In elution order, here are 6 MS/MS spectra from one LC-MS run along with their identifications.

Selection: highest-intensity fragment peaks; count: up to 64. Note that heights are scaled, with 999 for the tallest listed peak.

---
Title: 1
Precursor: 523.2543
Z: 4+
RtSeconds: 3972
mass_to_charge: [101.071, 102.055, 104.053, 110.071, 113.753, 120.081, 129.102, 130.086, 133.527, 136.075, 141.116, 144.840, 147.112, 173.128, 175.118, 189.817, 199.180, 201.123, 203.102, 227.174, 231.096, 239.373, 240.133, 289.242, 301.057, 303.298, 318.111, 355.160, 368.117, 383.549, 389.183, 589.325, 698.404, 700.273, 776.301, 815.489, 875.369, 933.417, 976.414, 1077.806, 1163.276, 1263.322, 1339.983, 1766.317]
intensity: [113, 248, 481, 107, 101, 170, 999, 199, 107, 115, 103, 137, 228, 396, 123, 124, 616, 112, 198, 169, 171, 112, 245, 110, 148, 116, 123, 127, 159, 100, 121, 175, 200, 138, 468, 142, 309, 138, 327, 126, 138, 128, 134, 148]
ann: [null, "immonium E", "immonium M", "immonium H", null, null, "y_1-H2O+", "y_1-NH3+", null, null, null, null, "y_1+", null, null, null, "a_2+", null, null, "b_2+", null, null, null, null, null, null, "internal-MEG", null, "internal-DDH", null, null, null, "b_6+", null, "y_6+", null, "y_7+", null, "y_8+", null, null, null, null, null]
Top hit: IIEKDVMEGVTVDDHMMK, probable, 90%
Share of listed intensity explained: 52%
Backbone bonds with an ion: 6 of 17
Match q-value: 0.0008
Source protein: DBIRD complex subunit ZNF326 (ZNF326, Q5BKZ1)
Residues: 384-401
Neutral mass: 2088.988 Da
Residues whose order the peaks leave open: E3-V6, M7-V10, D13-M17

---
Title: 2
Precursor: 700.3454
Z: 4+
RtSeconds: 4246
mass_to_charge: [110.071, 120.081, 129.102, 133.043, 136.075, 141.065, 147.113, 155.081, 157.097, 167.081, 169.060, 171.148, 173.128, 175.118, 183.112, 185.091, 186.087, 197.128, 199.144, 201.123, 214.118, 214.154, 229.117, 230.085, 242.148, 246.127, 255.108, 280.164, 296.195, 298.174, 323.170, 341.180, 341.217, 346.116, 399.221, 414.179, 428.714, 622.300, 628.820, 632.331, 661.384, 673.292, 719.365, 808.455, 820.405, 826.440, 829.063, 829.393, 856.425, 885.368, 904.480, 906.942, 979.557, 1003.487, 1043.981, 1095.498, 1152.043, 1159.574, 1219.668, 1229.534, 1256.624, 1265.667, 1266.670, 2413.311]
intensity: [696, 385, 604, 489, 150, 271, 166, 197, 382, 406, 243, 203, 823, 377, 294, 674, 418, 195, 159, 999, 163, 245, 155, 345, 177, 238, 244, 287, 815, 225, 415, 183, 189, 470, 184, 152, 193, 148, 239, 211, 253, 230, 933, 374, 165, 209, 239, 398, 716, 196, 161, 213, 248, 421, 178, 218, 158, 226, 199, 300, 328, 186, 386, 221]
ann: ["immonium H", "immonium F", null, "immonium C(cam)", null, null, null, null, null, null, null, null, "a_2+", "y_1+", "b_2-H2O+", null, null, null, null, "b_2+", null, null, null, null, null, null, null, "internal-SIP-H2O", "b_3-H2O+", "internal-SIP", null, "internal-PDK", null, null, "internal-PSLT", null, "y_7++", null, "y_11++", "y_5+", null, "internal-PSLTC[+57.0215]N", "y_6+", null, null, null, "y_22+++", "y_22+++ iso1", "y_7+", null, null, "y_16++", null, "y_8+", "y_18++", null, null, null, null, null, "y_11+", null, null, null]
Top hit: LSIPSLTC[+57.0215]NPDKTDGPVFHSNTLER, probable, 90%
Share of listed intensity explained: 49%
Backbone bonds with an ion: 10 of 24
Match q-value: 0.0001
Source protein: Angiomotin (AMOT, Q4VCS5)
Residues: 1040-1064
Neutral mass: 2797.352 Da
Residues whose order the peaks leave open: L1-S2, P4-T7, C8-N9, P10-D14, G15-V17, N21-E24

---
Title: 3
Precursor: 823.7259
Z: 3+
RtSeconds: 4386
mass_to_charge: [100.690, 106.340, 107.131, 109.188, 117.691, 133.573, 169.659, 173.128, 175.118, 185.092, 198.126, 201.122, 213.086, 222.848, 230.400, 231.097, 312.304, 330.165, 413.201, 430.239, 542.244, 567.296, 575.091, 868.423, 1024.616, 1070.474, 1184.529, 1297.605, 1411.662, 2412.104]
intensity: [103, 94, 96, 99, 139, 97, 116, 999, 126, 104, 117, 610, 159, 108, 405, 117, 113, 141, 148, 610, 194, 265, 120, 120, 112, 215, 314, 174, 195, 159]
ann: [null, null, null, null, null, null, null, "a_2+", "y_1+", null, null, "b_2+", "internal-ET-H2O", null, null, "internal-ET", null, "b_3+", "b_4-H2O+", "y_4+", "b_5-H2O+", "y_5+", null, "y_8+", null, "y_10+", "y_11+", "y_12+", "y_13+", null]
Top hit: SLETEITNGINLNSDTAEHPGTR, probable, 90%
Share of listed intensity explained: 69%
Backbone bonds with an ion: 10 of 22
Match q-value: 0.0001
Source protein: DNA topoisomerase 2-binding protein 1 (TOPBP1, Q92547)
Residues: 747-769
Neutral mass: 2468.156 Da
Residues whose order the peaks leave open: S1-L2, T4-I10, S14-D15, T16-E18, P20-T22

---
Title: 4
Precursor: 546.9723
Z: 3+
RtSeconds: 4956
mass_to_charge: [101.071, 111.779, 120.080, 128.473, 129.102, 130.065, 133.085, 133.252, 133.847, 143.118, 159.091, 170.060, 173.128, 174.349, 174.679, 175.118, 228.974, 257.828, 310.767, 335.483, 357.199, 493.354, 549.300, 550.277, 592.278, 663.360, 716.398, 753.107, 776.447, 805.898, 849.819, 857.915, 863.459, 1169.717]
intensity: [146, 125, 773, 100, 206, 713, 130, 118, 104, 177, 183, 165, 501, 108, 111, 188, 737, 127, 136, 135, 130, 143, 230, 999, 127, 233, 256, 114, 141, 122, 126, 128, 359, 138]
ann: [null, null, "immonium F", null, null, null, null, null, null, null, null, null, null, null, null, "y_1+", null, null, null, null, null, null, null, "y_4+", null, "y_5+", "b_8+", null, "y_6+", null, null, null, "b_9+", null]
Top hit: TGSGKTIAFLLPMFR, probable, 90%
Share of listed intensity explained: 36%
Backbone bonds with an ion: 5 of 14
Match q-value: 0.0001
Source protein: Probable ATP-dependent RNA helicase DDX46 (DDX46, Q7L014)
Residues: 418-432
Neutral mass: 1637.895 Da
Residues whose order the peaks leave open: T1-A8, P12-F14

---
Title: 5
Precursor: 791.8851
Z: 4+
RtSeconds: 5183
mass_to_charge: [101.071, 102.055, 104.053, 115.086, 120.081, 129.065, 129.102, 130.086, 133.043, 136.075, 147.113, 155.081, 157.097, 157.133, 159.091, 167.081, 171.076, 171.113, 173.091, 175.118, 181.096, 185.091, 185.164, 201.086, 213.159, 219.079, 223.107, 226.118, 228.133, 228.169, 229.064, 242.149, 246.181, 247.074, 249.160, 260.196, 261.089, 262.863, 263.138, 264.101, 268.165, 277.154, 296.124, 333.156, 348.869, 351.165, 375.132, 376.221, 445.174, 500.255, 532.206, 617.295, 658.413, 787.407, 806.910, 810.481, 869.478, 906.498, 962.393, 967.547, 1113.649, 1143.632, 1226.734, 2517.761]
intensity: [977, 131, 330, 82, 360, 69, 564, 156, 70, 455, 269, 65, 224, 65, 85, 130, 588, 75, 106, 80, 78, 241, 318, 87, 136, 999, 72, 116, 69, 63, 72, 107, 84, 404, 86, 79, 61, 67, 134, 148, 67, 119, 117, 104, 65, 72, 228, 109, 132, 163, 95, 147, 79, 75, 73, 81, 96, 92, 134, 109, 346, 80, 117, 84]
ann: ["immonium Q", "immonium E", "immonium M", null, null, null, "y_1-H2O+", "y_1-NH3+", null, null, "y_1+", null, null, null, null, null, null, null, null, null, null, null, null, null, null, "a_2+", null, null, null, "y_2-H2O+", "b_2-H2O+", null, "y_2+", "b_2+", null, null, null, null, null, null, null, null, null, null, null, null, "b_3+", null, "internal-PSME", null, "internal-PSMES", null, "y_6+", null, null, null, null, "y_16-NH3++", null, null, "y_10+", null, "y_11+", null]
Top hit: DMQPSMESDMALVKDMELPTEKEVALVK, probable, 90%
Share of listed intensity explained: 46%
Backbone bonds with an ion: 7 of 27
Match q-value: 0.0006
Source protein: Microtubule-associated protein 4 (MAP4, P27816)
Residues: 291-318
Neutral mass: 3163.511 Da
Residues whose order the peaks leave open: D1-M2, P4-E17, P19-K22, E23-L26

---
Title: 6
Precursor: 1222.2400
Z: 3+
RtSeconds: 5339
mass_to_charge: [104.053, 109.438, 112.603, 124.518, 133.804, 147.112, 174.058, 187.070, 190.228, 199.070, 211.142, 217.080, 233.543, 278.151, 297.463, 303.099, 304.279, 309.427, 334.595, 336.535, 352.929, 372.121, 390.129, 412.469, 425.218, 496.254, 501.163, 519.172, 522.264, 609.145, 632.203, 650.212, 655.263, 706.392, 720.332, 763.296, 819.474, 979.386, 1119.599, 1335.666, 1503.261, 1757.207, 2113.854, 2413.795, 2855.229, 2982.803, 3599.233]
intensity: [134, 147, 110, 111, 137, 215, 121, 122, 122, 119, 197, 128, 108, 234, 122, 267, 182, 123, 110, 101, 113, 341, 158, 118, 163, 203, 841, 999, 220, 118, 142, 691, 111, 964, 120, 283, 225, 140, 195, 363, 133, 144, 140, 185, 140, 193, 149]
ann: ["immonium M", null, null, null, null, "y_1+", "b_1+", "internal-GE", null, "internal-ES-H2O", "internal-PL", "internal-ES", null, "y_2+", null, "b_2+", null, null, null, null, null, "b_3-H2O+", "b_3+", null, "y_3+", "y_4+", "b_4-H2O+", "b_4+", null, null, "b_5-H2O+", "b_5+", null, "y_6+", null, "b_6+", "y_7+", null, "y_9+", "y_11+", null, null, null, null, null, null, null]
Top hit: [+42.0106]-MESEMLQSPLLGLGEEDEADLTDWNLPLAFMK, probable, 90%
Share of listed intensity explained: 68%
Backbone bonds with an ion: 14 of 31
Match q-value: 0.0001
Source protein: Regulatory-associated protein of mTOR (RPTOR, Q8N122)
Residues: 1-32
Neutral mass: 3663.698 Da
Residues whose order the peaks leave open: Q7-L21, T22-D23, W24-N25, P27-L28

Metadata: Biological source: Homo sapiens. Recorded for this sample: strain: HEK293T; material: cells, streptavidin pull-down of biotinylated proteins; treatment: biotin; dose: 500 µM biotin; time: 0.5 h biotin labelling; medium: DMEM with 10% fetal bovine serum. Enzyme: trypsin. The fragmentation method was HCD, and the measurements were made on LTQ Orbitrap Velos.